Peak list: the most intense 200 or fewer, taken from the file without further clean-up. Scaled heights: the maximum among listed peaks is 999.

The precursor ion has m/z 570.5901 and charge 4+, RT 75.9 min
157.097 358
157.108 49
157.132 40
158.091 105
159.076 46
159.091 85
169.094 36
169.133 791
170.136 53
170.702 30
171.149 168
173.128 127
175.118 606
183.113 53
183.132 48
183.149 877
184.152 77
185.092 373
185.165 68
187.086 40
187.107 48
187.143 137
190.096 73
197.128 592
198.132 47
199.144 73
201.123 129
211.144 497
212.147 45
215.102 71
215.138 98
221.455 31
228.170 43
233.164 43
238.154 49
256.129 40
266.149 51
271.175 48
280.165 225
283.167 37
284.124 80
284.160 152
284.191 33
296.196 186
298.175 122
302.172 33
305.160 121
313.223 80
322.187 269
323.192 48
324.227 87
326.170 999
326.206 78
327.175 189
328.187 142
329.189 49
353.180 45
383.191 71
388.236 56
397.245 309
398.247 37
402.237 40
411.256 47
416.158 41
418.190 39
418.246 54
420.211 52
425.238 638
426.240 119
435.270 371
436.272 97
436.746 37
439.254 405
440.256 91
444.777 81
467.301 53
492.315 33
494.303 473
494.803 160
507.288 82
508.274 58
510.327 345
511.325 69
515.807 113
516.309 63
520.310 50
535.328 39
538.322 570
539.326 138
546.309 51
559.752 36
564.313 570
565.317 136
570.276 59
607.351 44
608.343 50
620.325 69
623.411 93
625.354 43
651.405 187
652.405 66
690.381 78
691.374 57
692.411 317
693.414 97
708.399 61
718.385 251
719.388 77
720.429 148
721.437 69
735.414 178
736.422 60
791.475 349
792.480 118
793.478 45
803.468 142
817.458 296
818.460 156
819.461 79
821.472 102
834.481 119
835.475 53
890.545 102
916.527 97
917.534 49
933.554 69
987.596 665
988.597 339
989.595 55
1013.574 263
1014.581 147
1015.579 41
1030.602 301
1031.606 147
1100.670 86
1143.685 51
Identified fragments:
157.108,y1-H2O
158.091,y1-NH3
175.118,y1
183.149,a2
184.152,a2 M+1
211.144,b2
212.147,b2 M+1
280.165,int(LSP-H2O)
284.160,int(IST-H2O)
296.196,int(PVV)
298.175,int(LSP)
302.172,int(IST)
305.160,y2-NH3
322.187,y2
323.192,y2 M+1
324.227,b3
326.170,int(PLD)
327.175,int(PLD) M+1
328.187,int(LDV)
329.189,int(LDV) M+1
411.256,a4
418.246,y3-NH3
425.238,int(PLDV)
426.240,int(PLDV) M+1
435.270,y3
436.272,y3 M+1
439.254,b4
440.256,b4 M+1
507.288,y8-NH3^2
510.327,a5
515.807,y8^2
516.309,y8^2 M+1
520.310,b5-H2O
538.322,b5
539.326,b5 M+1
564.313,y4
565.317,y4 M+1
623.411,a6
625.354,int(PLDVIS)
651.405,b6
652.405,b6 M+1
718.385,y5-NH3
719.388,y5-NH3 M+1
720.429,b7-H2O
721.437,b7-H2O M+1
735.414,y5
736.422,y5 M+1
817.458,y6-NH3
818.460,y6-NH3 M+1
819.461,y6-NH3 M+2
821.472,b8-H2O
834.481,y6
916.527,y7-NH3
917.534,y7-NH3 M+1
933.554,y7
1013.574,y8-NH3
1014.581,y8-NH3 M+1
1015.579,y8-NH3 M+2
1030.602,y8
1031.606,y8 M+1
1143.685,y9
Call: LPLDVISTLSPLPVVK(carb)EIFR
Chance of being right: 0.45
Close rivals: LPLDVISTISPLPVVK(carb)EIFR - 0.45
I/L variants: identical fragment masses.
Measured neutral mass: 2278.331 Da

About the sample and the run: Digestion enzyme: trypsin. Fragmentation: HCD.